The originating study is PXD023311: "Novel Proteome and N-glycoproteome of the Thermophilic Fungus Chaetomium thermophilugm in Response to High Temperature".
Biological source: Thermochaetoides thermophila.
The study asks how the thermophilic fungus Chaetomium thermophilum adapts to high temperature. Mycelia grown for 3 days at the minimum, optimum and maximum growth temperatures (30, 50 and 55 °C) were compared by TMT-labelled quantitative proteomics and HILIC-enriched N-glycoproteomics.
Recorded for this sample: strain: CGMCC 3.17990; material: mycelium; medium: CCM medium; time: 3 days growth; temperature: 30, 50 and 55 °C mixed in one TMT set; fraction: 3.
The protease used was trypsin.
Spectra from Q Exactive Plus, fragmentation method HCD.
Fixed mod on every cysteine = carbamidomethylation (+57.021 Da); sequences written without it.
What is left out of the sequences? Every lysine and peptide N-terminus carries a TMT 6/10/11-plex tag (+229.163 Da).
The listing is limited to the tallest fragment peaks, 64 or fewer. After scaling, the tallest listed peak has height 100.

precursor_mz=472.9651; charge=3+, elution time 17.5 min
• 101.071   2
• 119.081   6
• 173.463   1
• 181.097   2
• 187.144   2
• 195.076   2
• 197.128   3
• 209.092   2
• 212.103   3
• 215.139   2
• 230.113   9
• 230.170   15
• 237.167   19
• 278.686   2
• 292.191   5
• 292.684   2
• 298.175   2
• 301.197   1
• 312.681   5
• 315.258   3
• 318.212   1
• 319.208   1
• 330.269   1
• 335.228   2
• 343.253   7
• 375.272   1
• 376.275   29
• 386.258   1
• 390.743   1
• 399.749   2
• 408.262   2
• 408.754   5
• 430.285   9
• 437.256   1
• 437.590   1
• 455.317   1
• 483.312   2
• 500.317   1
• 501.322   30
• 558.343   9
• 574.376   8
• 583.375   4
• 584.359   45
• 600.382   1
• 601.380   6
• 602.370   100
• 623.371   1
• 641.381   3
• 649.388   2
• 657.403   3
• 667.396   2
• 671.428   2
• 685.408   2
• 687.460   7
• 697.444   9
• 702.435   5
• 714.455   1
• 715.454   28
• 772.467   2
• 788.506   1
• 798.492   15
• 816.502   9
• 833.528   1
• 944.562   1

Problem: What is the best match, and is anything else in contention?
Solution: ISATITQPK, very high, 99%

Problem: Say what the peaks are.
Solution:
101.07: imm. Q
187.14: TI-CO internal
197.13: TI-H2O internal
212.10: TQ-H2O internal
215.14: TI internal
230.11: TQ internal
230.17: whole tag
237.17: y2^2
292.68: y3-NH3^2
301.20: y3^2
315.26: a1
343.25: b1
376.28: y1
399.75: y5-NH3^2
408.26: y5^2
430.29: b2
455.32: y2-H2O
483.31: b3-H2O
501.32: b3
574.38: a4
583.38: y3-H2O
584.36: b4-H2O
601.38: y3
602.37: b4
685.41: y4-NH3
687.46: a5
697.44: b5-H2O
702.44: y4
715.45: b5
788.51: a6
798.49: b6-H2O
816.50: b6
944.56: b7